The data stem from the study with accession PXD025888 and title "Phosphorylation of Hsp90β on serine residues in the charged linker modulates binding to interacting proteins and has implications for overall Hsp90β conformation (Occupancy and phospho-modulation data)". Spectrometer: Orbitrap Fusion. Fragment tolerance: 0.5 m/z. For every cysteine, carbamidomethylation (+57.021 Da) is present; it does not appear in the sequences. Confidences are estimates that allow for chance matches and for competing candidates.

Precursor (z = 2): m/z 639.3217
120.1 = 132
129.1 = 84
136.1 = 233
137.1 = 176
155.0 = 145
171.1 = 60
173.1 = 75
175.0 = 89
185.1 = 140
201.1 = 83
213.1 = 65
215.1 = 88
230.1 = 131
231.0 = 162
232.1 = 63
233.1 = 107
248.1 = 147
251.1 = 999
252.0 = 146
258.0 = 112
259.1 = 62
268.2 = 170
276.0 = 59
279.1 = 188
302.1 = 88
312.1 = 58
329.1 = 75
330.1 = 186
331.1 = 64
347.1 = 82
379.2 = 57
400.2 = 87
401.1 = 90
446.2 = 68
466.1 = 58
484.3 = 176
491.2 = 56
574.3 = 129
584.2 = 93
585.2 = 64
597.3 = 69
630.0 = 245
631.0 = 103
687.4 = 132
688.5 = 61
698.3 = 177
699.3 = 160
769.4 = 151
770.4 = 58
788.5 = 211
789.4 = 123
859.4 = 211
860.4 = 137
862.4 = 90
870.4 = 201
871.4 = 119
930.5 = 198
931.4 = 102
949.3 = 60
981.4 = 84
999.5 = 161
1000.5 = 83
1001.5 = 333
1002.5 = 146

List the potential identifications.
#1 DYETATLSEIK(+8) - 99%

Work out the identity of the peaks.
immonium Y at 136.1, y1 at 155.0, a2 at 251.1, y2 at 268.2, b2 at 279.1, y3-H2O at 379.2, y4-H2O at 466.1, y4 at 484.3, y5 at 597.3, y6 at 698.3, y7 at 769.4, y7 isotope at 770.4, y8 at 870.4, y8 isotope at 871.4, y9-H2O at 981.4, y9 at 999.5, y9 isotope at 1000.5

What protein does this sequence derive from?
Alpha-actinin-1 (ACTN1, P12814), residues 421 to 431.

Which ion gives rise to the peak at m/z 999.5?
Peak m/z 999.5 -> y9: the last 9 residues (ETATLSEIK), charge 1+.